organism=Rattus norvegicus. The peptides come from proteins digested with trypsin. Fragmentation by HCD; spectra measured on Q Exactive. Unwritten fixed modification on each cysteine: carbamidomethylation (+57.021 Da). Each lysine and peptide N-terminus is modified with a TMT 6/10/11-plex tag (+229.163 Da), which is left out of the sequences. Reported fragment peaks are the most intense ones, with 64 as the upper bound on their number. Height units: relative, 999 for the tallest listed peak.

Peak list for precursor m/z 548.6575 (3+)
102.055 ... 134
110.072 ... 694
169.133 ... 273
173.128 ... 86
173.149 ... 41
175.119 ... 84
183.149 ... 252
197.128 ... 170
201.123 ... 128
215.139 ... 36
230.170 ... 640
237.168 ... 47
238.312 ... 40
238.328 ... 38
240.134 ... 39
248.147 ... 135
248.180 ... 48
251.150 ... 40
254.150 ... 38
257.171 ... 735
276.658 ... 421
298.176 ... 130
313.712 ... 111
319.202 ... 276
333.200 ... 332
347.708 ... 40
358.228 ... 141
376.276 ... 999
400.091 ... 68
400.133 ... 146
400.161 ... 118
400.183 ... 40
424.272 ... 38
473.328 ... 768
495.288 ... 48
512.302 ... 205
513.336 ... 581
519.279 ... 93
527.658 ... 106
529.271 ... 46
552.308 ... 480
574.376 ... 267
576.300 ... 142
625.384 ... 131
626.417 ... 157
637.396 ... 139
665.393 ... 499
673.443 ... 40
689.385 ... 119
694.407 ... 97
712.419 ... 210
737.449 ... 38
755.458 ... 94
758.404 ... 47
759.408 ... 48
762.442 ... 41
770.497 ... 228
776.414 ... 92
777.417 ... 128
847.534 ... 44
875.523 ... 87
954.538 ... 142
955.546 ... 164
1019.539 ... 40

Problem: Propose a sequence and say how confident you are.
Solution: M[Oxidation]AAGISLELHK, 0.99

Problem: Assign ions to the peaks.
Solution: 376.276 y1 | 513.336 y2 | 257.171 y2^2 | 626.417 y3 | 313.712 y3^2 | 755.458 y4 | 519.279 b3 | 576.300 b4 | 689.385 b5 | 776.414 b6 | 737.449 y4-H2O | 512.302 b4-CH4SO | 625.384 b5-CH4SO | 712.419 b6-CH4SO | 758.404 b6-H2O | 954.538 b8-CH4SO | 102.055 imm. E | 110.072 imm. H | 230.170 cleaved tag | 955.546 b8-CH4SO iso1

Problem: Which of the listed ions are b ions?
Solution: b3, b4, b5 and b6.

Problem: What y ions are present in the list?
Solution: y1, y2, y3 and y4.